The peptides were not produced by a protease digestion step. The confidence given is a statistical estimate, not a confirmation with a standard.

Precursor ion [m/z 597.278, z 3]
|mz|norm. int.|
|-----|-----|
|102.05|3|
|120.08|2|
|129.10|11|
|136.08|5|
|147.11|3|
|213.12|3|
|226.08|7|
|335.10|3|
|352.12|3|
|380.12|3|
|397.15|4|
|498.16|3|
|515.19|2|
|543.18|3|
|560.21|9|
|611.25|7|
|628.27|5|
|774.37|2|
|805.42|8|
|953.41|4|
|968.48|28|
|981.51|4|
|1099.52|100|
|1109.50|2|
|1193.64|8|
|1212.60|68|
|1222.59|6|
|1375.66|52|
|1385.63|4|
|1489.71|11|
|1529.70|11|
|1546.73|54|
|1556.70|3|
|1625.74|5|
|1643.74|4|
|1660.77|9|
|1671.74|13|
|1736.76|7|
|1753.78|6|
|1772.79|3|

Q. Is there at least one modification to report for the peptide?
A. No modifications to list.

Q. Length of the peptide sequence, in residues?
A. Residue count: 16.

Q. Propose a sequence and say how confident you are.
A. ENGNYIMYARATSGDK
Assignment confidence: confident

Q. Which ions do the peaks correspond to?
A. 147.11: y1; 805.42: y8; 968.48: y9; 1099.52: y10; 1212.60: y11; 1375.66: y12; 1489.71: y13; 1546.73: y14; 1660.77: y15; 129.10: y1-18; 1529.70: y14-17; 226.08: b2-18; 397.15: b4-18; 560.21: b5-18; 102.05: a1; 136.08: Y immonium

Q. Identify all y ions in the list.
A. y1, y8, y9, y10, y11, y12, y13, y14 and y15.

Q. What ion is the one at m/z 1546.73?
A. m/z 1546.73 represents y14, namely the last 14 residues (GNYIMYARATSGDK), charge 1+.